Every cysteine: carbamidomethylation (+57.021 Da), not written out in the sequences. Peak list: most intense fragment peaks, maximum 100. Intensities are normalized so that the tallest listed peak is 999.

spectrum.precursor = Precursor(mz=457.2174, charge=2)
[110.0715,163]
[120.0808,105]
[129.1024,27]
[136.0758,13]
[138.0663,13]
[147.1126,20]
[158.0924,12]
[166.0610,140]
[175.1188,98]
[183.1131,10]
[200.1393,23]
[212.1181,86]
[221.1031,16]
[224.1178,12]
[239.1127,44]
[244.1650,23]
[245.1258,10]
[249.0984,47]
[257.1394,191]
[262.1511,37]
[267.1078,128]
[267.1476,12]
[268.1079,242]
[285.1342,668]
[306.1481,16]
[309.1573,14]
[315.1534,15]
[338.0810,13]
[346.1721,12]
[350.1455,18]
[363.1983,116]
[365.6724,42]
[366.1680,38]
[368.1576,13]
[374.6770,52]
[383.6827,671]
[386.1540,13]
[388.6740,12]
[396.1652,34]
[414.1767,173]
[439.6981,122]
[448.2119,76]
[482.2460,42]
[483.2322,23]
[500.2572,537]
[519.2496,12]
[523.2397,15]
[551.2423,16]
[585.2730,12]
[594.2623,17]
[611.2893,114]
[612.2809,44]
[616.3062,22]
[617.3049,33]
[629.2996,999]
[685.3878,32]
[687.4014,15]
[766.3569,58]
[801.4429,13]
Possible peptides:
1) FHEHTSR (99%)
PTMs: none
Formula: C39H56N14O12
Monoisotopic mass: 912.4202 Da
Matched intensity: 80%
Bonds covered: 6 of 6
From protein: Catenin alpha-3 (CTNNA3, Q9UI47)
Measured neutral mass: 912.420 Da
Stretches of unproven order: none
Ions assigned:
110.0715	Imm-H
120.0808	Imm-F
158.0924	y1-NH3
175.1188	y1
221.1031	int. HT-H2O
239.1127	int. HT
245.1258	y2-NH3
249.0984	int. HE-H2O
257.1394	a2
262.1511	y2
267.1078	int. HE
285.1342	b2
306.1481	y5-H2O(2+)
315.1534	y5(2+)
346.1721	y3-NH3
350.1455	int. EHT-H2O
363.1983	y3
368.1576	int. EHT
374.6770	y6-H2O(2+)
383.6827	y6(2+)
396.1652	b3-H2O
414.1767	b3
448.2119	precursor-H2O(2+)
482.2460	y4-H2O
483.2322	y4-NH3
500.2572	y4
611.2893	y5-H2O
629.2996	y5
766.3569	y6

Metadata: Organism of origin: Homo sapiens. The spectra were recorded with HCD fragmentation.